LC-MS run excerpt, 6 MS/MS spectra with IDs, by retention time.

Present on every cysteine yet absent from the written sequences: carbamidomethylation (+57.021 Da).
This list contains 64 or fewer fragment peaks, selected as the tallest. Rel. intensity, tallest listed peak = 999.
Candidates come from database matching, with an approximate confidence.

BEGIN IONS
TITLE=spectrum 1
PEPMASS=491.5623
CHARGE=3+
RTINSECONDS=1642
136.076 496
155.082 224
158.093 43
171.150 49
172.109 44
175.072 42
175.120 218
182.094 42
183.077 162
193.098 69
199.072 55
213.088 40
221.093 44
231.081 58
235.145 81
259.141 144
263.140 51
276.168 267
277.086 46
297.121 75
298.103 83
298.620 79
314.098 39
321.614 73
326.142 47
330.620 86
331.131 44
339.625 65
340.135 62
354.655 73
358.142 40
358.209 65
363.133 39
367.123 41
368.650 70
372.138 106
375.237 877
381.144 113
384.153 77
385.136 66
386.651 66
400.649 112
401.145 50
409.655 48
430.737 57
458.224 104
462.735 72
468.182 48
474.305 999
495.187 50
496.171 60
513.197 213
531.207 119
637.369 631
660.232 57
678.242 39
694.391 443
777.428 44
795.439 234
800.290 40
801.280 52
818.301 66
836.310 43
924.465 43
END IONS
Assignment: QADSEM(+15.99)TGYVVTR (confidence 0.99)
Theoretical neutral mass: 1471.6613 Da
Fragment ions:
y1 +R	175.120
y2 +T	276.168
y3 +V	375.237
y4 +V	474.305
y5 +Y	637.369
y6 +G	694.391
y7 +T	795.439
b5	531.207
b6 +M(+15.99)	678.242
b8 +TG	836.310
y1-NH3	158.093
y2-NH3	259.141
y3-NH3	358.209
y7-H2O	777.428
y8-H2O	924.465
y8-H2O 2+	462.735
b2-H2O	182.094
b2-NH3	183.077
b3-H2O	297.121
b3-NH3	298.103
b4-H2O	384.153
b4-NH3	385.136
b5-H2O	513.197
b6-H2O	660.232
b8-H2O	818.301
a2	172.109
internal-GY-CO	193.098
internal-GY	221.093
internal-YV-CO	235.145
internal-YV	263.140
internal-EM(+15.99)	277.086
Y immonium	136.076

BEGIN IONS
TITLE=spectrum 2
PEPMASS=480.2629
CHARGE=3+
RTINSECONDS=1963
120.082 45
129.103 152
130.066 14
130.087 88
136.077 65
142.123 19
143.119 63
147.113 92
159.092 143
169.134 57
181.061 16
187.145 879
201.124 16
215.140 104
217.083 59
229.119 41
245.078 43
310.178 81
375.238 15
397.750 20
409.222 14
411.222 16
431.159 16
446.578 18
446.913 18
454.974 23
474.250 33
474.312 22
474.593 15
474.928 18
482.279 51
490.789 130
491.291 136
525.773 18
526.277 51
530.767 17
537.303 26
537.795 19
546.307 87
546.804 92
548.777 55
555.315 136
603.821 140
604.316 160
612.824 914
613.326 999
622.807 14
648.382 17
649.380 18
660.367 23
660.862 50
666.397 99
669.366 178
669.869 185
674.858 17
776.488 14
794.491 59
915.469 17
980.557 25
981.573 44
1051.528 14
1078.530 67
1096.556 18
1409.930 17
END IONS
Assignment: TLDEWKRVTYK (confidence 0.99)
Theoretical neutral mass: 1437.7616 Da
Fragment ions:
y1 +K	147.113
y2 +Y	310.178
y3 +T	411.222
y5 +RV	666.397
y6 +K	794.491
y6 2+	397.750
y7 2+ +W	490.789
y8 2+ +E	555.315
y9 2+ +D	612.824
y10 2+ +L	669.366
y10 3+	446.578
b2 +TL	215.140
y1-H2O	129.103
y1-NH3	130.087
y5-H2O	648.382
y6-H2O	776.488
y7-NH3 2+	482.279
y8-H2O 2+	546.307
y9-H2O 2+	603.821
y9-NH3 2+	604.316
y10-H2O 2+	660.367
a2	187.145
precursor-NH3 3+	474.593
internal-VT	201.124
internal-DE-CO	217.083
internal-LD	229.119
internal-DE	245.078
internal-DEW	431.159
Y immonium	136.077
W immonium	159.092
y10 3+ iso1	446.913
precursor-NH3 3+ iso1	474.928
y7 2+ iso1	491.291
y8-H2O 2+ iso1	546.804
y9 2+ iso1	613.326
y10 2+ iso1	669.869

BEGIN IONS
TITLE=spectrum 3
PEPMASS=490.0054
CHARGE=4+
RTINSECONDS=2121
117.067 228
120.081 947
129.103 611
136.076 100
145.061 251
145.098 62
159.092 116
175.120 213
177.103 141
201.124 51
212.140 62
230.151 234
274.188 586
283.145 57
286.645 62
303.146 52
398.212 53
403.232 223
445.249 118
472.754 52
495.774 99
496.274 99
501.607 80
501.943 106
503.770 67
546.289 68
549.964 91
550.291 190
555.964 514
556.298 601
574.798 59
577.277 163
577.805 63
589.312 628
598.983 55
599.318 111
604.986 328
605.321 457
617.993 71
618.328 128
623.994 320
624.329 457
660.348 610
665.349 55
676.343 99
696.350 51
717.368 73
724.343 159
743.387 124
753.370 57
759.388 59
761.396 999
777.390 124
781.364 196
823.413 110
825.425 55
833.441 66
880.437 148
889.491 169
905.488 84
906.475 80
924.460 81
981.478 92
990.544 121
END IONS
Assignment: SGFYRQEVTKTAWEVR (confidence 0.99)
Theoretical neutral mass: 1955.9854 Da
Fragment ions:
y1 +R	175.120
y2 +V	274.188
y3 +E	403.232
y4 +W	589.312
y5 +A	660.348
y6 +T	761.396
y7 +K	889.491
y7 2+	445.249
y8 +T	990.544
y8 2+	495.774
y12 3+	501.607
y13 2+ +Y	833.441
y13 3+	555.964
y14 3+ +F	604.986
y15 3+ +G	623.994
b2 +SG	145.061
y4-NH3 2+	286.645
y6-H2O	743.387
y11-NH3 2+	665.349
b12-NH3 2+	676.343
a2	117.067
internal-VT	201.124
internal-TK-H2O	212.140
internal-TK	230.151
internal-YRQE	577.277
F immonium	120.081
Y immonium	136.076
W immonium	159.092
y8 2+ iso1	496.274
y12 3+ iso1	501.943
y13 3+ iso1	556.298
y14 3+ iso1	605.321
y15 3+ iso1	624.329

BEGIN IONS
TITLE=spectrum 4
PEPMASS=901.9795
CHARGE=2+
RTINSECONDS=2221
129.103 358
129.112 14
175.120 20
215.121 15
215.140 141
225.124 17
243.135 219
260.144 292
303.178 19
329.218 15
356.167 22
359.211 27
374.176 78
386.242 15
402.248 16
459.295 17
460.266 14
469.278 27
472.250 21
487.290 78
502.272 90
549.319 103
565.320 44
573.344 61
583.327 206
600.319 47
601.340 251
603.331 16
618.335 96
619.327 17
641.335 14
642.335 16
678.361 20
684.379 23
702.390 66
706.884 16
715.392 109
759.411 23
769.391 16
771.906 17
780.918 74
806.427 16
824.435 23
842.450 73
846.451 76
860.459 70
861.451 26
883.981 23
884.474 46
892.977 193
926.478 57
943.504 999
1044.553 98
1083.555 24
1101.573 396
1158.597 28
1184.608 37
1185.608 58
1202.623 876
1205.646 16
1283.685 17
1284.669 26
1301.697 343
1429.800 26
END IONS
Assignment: EIMKVTGTPPAEFVQR (confidence 0.99)
Theoretical neutral mass: 1801.9397 Da
Fragment ions:
y1 +R	175.120
y2 +Q	303.178
y3 +V	402.248
y4 +F	549.319
y5 +E	678.361
y7 +PA	846.451
y8 +P	943.504
y9 +T	1044.553
y10 +G	1101.573
y11 +T	1202.623
y12 +V	1301.697
y13 +K	1429.800
y13 2+	715.392
y14 2+ +M	780.918
b2 +EI	243.135
b3 +M	374.176
b4 +K	502.272
b5 +V	601.340
b6 +T	702.390
b7 +G	759.411
b8 +T	860.459
y8-NH3	926.478
y10-H2O	1083.555
y11-H2O	1184.608
y12-H2O	1283.685
y12-NH3	1284.669
y13-NH3 2+	706.884
y14-H2O 2+	771.906
b2-H2O	225.124
b3-H2O	356.167
b5-H2O	583.327
b6-H2O	684.379
b8-H2O	842.450
a2	215.140
a5	573.344
precursor-H2O 2+	892.977
internal-MK	260.144
internal-KVT	329.218
internal-MKV	359.211
internal-KVTG	386.242
internal-PPAEFV	641.335

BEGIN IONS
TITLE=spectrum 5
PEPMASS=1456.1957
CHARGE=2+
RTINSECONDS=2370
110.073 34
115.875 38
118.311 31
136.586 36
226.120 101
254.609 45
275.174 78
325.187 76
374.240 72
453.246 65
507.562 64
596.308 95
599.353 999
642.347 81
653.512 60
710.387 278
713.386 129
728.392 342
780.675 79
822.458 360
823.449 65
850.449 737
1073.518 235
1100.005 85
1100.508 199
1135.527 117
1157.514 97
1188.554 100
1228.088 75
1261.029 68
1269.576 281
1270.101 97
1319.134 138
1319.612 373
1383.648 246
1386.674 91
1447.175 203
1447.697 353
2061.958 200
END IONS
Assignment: VTAGEALAHPYFESLHDTEDEPQVQK (confidence 0.90)
Theoretical neutral mass: 2910.3672 Da
Fragment ions:
y2 +QK	275.174
y3 +V	374.240
y5 +PQ	599.353
y6 +E	728.392
y9 +TED	1073.518
y10 +D	1188.554
y17	2061.958
y18 2+ +H	1100.005
y19 2+ +A	1135.527
b7	642.347
b8 +A	713.386
b9 +H	850.449
b13	1386.674
b23 2+	1269.576
b24 2+ +V	1319.134
y6-H2O	710.387
precursor-H2O 2+	1447.175
precursor-NH3 2+	1447.697
internal-PQ	226.120
internal-PQV	325.187
internal-PQVQ	453.246
H immonium	110.073
y18 2+ iso1	1100.508

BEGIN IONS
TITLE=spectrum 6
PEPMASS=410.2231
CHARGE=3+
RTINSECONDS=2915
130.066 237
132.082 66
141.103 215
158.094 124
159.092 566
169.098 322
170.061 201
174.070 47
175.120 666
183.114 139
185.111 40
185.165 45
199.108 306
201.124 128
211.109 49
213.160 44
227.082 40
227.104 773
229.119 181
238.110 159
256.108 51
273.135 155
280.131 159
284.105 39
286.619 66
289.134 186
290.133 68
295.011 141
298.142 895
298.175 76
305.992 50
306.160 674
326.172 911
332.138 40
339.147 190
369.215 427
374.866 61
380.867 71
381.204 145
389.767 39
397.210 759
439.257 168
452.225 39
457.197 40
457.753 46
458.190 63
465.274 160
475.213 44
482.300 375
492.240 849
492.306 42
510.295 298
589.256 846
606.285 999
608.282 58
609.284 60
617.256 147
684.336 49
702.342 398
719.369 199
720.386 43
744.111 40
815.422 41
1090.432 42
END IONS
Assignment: APEVILNWMR (confidence 0.99)
Theoretical neutral mass: 1227.6434 Da
Fragment ions:
y1 +R	175.120
y2 +M	306.160
y3 +W	492.240
y4 +N	606.285
y5 +L	719.369
b2 +AP	169.098
b3 +E	298.142
b4 +V	397.210
b5 +I	510.295
y1-NH3	158.094
y2-NH3	289.134
y3-NH3	475.213
y3-NH3 2+	238.110
y4-NH3	589.256
y5-NH3	702.342
y6-NH3	815.422
y7-NH3 2+	457.753
b3-H2O	280.131
a2	141.103
a4	369.215
a5	482.300
internal-VI-CO	185.165
internal-PE-CO	199.108
internal-EV-CO	201.124
internal-EV-H2O	211.109
internal-VI	213.160
internal-PE	227.104
internal-EV	229.119
internal-PEV	326.172
internal-PEVI	439.257
W immonium	159.092

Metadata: This sample is of Homo sapiens origin. Protease: trypsin. Fragmentation mode: HCD.